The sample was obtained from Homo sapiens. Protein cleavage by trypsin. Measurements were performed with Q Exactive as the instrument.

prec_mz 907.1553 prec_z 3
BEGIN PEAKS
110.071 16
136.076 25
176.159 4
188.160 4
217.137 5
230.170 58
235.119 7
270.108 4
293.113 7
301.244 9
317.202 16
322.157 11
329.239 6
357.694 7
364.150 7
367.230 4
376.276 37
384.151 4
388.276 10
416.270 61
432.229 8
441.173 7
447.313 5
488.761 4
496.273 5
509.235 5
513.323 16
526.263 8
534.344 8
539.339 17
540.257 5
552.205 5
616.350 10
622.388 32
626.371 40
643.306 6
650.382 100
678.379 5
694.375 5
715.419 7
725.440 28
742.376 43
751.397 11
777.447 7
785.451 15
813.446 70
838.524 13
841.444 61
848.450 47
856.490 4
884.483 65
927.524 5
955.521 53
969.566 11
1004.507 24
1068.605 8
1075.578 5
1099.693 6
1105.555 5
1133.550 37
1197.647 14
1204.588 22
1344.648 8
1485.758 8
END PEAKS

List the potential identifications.
[+229.1629]-SVPHYAAIEPDGNGLMIVSYK[+229.1629]
Reliability: 99%

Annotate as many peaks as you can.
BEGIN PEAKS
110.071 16 imm(H)
136.076 25 imm(Y)
176.159 4 ?
188.160 4 ?
217.137 5 ?
230.170 58 whole tag
235.119 7 internal-PH
270.108 4 internal-PDG
293.113 7 ?
301.244 9 ?
317.202 16 b1
322.157 11 ?
329.239 6 ?
357.694 7 ?
364.150 7 ?
367.230 4 ?
376.276 37 y1
384.151 4 internal-PDGN
388.276 10 a2
416.270 61 b2
432.229 8 ?
441.173 7 internal-PDGNG
447.313 5 ?
488.761 4 ?
496.273 5 ?
509.235 5 ?
513.323 16 b3
526.263 8 ?
534.344 8 ?
539.339 17 y2
540.257 5 internal-PHYAA
552.205 5 ?
616.350 10 ?
622.388 32 a4
626.371 40 y3
643.306 6 ?
650.382 100 b4
678.379 5 ?
694.375 5 ?
715.419 7 ?
725.440 28 y4
742.376 43 ?
751.397 11 ?
777.447 7 ?
785.451 15 a5
813.446 70 b5
838.524 13 y5
841.444 61 ?
848.450 47 ?
856.490 4 a6
884.483 65 b6
927.524 5 a7
955.521 53 b7
969.566 11 y6
1004.507 24 ?
1068.605 8 b8
1075.578 5 ?
1099.693 6 ?
1105.555 5 ?
1133.550 37 ?
1197.647 14 b9
1204.588 22 ?
1344.648 8 ?
1485.758 8 ?
END PEAKS

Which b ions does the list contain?
b1, b2, b3, b4, b5, b6, b7, b8 and b9.